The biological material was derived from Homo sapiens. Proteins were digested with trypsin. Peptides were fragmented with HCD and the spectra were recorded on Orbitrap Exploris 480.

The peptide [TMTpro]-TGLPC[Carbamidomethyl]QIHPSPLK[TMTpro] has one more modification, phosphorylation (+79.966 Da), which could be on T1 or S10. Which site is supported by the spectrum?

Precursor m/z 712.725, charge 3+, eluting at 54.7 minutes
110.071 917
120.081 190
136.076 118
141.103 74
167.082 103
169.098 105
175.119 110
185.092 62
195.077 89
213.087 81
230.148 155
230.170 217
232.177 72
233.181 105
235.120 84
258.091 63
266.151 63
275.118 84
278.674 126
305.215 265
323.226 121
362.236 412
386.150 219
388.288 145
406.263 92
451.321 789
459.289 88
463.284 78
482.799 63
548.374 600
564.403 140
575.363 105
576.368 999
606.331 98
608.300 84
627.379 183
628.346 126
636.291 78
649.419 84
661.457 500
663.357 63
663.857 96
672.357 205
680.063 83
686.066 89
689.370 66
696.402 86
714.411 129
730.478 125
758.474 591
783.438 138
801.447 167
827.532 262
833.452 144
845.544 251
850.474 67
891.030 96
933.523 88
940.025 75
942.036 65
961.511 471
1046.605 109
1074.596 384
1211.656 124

Take b3 at 576.368, b6 at 961.511 and b7 at 1074.596: this evidence fits S10 and not T1. Site = S10; peptide = [TMTpro]-TGLPC[Carbamidomethyl]QIHPS[Phospho]PLK[TMTpro].

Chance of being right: 99%
Marked peaks: H immonium 110.071, int HP 235.120, int PC[Carbamidomethyl] 258.091, cleaved tag 305.215, int PC[Carbamidomethyl]Q 386.150, b1 406.263, y1 451.321, b2 463.284, y6-H3PO4^2+ 482.799, a3 548.374, y2 564.403, b3 576.368, b8^2+ 606.331, int PC[Carbamidomethyl]QIH 636.291, y3 661.457, p-H3PO4^3+ 680.063, b10-H3PO4^2+ 689.370, y4-H3PO4 730.478, y5-H3PO4 827.532, b5 833.452, b6 961.511, a7 1046.605, b7 1074.596, b8 1211.656